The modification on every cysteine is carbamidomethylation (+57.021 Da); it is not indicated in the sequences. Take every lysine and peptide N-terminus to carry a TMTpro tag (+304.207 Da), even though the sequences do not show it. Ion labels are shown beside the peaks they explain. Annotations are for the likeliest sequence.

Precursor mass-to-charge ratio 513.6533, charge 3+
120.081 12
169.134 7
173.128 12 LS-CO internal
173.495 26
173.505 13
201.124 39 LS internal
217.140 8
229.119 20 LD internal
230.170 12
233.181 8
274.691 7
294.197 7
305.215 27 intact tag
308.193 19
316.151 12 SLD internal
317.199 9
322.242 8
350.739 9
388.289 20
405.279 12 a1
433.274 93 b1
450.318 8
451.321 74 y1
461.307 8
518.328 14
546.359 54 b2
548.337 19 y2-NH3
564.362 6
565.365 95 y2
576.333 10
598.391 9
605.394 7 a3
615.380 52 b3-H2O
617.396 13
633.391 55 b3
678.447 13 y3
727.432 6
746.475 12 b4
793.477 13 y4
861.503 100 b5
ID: QLSLDINK [99%]
Elemental formula: C56[13C]14H121N13[15N]4O20
Calculated mass: 1537.9325 Da
Precursor error: +3.6 ppm
Intensity explained: 75%
Bond coverage: 7 of 7
Neutral mass: 1537.938 Da
Order not shown by the fragments: none

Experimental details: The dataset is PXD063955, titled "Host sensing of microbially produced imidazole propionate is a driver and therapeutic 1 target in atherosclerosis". Species sampled: Mus musculus. Peptides were produced with trypsin as the protease. Mass spectrometer: Orbitrap Fusion. Fragmentation method: HCD.